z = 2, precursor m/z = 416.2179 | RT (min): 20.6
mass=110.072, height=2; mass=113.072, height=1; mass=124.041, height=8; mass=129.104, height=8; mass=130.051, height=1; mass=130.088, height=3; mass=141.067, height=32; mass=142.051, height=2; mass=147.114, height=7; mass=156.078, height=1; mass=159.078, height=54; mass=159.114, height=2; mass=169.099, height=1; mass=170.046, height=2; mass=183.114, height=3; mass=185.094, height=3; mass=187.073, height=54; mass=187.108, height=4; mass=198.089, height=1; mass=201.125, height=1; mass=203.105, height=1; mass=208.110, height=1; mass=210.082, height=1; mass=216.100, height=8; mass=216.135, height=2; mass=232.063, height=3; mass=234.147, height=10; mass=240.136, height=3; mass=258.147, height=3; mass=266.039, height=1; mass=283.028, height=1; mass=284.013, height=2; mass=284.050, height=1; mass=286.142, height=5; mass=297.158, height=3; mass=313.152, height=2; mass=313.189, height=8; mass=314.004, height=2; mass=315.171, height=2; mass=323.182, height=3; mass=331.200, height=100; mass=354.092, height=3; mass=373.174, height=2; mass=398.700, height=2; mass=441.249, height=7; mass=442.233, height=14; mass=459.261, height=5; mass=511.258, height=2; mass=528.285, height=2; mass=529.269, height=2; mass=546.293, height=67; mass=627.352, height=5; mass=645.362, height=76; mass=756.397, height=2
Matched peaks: [(147.114, "y1+"), (234.147, "y2+"), (331.200, "y3+"), (459.261, "y4+"), (546.293, "y5+"), (645.362, "y6+"), (323.182, "y6++"), (187.073, "b2+"), (286.142, "b3+"), (373.174, "b4+"), (129.104, "y1-H2O+"), (130.088, "y1-NH3+"), (216.135, "y2-H2O+"), (313.189, "y3-H2O+"), (441.249, "y4-H2O+"), (442.233, "y4-NH3+"), (528.285, "y5-H2O+"), (529.269, "y5-NH3+"), (627.352, "y6-H2O+"), (756.397, "y7-H2O+"), (159.078, "a2+"), (258.147, "a3+"), (159.114, "internal-VS-CO"), (169.099, "internal-VS-H2O"), (185.094, "internal-PS"), (187.108, "internal-VS"), (198.089, "internal-SQ-H2O"), (216.100, "internal-SQ"), (297.158, "internal-VSQ-H2O"), (313.152, "internal-SQP"), (315.171, "internal-VSQ")]
Possible sequences:
#1 GEVSQPSK [0.99]
Modified residues: none
Precursor error: +9.4 ppm
Intensity explained: 86%
Backbone bonds with an ion: 6 of 7
Source protein: Partner of Y14 and mago (PYM1, Q9BRP8)
Position in protein: 174-181
Organism: Homo sapiens
Neutral mass: 830.421 Da
Stretches of unproven order: G1-E2

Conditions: The sample was prepared from Homo sapiens. The spectra were recorded with HCD fragmentation.